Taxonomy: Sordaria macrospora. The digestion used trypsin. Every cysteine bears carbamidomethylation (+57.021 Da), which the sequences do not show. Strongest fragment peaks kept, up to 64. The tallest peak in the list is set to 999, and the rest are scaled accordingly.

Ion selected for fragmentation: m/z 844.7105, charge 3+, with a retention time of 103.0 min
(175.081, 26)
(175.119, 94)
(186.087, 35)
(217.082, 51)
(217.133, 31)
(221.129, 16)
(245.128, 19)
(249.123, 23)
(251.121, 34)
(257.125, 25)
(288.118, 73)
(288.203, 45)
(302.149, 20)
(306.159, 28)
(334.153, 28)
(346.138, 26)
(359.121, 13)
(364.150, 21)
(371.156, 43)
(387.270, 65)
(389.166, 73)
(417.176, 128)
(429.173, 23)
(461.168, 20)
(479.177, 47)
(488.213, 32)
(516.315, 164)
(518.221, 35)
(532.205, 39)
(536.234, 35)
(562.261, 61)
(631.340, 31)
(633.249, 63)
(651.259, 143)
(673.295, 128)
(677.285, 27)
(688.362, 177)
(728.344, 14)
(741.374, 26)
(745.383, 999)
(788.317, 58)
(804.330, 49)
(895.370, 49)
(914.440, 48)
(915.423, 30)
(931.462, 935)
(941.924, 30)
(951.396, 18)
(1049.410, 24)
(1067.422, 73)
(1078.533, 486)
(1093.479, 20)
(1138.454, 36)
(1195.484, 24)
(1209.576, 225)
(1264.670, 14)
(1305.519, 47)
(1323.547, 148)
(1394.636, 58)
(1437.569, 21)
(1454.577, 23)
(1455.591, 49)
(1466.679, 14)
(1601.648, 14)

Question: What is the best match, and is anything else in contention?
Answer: TADTFDPFGDAGQMFWGGDEVLR
Estimated confidence: confident, 99%
Alternative assignments: none found

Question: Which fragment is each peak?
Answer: 175.119 y1, 288.203 y2, 387.270 y3, 516.315 y4, 631.340 y5, 688.362 y6, 745.383 y7, 931.462 y8, 1078.533 y9, 1209.576 y10, 1394.636 y12, 288.118 b3, 389.166 b4, 536.234 b5, 651.259 b6, 895.370 b8, 1067.422 b10, 1138.454 b11, 1195.484 b12, 1323.547 b13, 1454.577 b14, 1601.648 b15, 728.344 y7-NH3, 914.440 y8-NH3, 371.156 b4-H2O, 518.221 b5-H2O, 633.249 b6-H2O, 1049.410 b10-H2O, 1305.519 b13-H2O, 1437.569 b14-NH3, 186.087 internal GQ, 217.082 internal DT, 217.133 internal PF-CO, 221.129 internal TF-CO, 245.128 internal PF, 249.123 internal TF, 257.125 internal AGQ, 302.149 internal PFG, 306.159 internal FW-CO, 334.153 internal FW, 346.138 internal DTF-H2O, 359.121 internal GGDE, 364.150 internal DTF, 417.176 internal DPFG, 479.177 internal DTFD, 488.213 internal PFGDA

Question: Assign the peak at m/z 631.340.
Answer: m/z 631.340: y5, the last 5 residues (DEVLR), charge 1+.

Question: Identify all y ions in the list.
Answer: y1, y2, y3, y4, y5, y6, y7, y8, y9, y10 and y12.

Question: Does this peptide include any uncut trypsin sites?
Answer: None present.

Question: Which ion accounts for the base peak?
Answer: m/z 745.383 is labelled y7, which refers to the last 7 residues (GGDEVLR), charge 1+.